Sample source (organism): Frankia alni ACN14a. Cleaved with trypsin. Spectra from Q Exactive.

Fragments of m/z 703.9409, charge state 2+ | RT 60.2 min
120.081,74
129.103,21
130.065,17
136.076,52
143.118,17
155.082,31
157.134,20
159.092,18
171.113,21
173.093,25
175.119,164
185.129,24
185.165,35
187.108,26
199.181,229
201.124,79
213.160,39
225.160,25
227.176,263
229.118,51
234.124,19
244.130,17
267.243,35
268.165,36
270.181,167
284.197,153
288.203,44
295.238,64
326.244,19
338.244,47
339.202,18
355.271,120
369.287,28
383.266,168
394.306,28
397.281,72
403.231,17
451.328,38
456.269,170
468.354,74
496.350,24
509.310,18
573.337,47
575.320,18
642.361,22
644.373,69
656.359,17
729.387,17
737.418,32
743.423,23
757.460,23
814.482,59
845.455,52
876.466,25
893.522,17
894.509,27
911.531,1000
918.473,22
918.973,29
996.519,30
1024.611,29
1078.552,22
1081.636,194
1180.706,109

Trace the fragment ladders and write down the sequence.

Precursor m/z 703.9409 at 2+ works out to 1405.867 Da neutral mass.

y series, read from the C-terminus, beginning at water plus a proton (19.018):
y1 175.119: +156.101 = R
y3 403.231: +228.112 = a gap, perhaps D + L/I, or E + V, or M + P
y5 573.337: +170.106 = a gap, perhaps A + V, or G + L/I
y6 644.373: +71.036 = A
y7 757.460: +113.087 = L/I
y8 814.482: +57.022 = G
y9 911.531: +97.049 = P
y10 1024.611: +113.080 = L/I
y11 1081.636: +57.025 = G
y12 1180.706: +99.070 = V
Difference between MH+ and the last y ion: 226.17 = a gap consistent with L/I + L/I

b ladder as read from the N-terminus, with a proton (1.007) as the base:
b2 227.176: +226.169 = a gap consistent with L/I + L/I
b3 326.244: +99.068 = V
b4 383.266: +57.022 = G
b5 496.350: +113.084 = L/I

Combined: (226.169 Da)VGLPGLA(170.106 Da)(228.112 Da)R. These steps give only the mass of each gap. L is written for L/I.

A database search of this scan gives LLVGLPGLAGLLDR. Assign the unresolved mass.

- LL: calculated 226.168, observed 226.169
- GL: calculated 170.106, observed 170.106
- LD: calculated 228.111, observed 228.112
Its calculated mass is 1405.866 Da, and the precursor gives 1405.867.

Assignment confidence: 99%
Fragment annotation: int. GL-CO 143.118 | int. PG 155.082 | int. LA-CO 157.134 | int. GL 171.113 | y(1)+ 175.119 | int. LA 185.129 | int. LV-CO 185.165 | a(2)+ 199.181 | int. LD-CO 201.124 | int. LV 213.160 | b(2)+ 227.176 | int. LD 229.118 | int. GLP 268.165 | int. LVG 270.181 | int. GLL 284.197 | b(3)+ 326.244 | int. PGLA 339.202 | a(4)+ 355.271 | b(4)+ 383.266 | y(3)+ 403.231 | y(9)++ 456.269 | a(5)+ 468.354 | b(5)+ 496.350 | int. PGLAGL 509.310 | y(5)+ 573.337 | y(6)+ 644.373 | y(7)+ 757.460 | y(8)+ 814.482 | y(9)-H2O+ 893.522 | y(9)-NH3+ 894.509 | y(9)+ 911.531 | y(10)+ 1024.611 | y(11)+ 1081.636 | y(12)+ 1180.706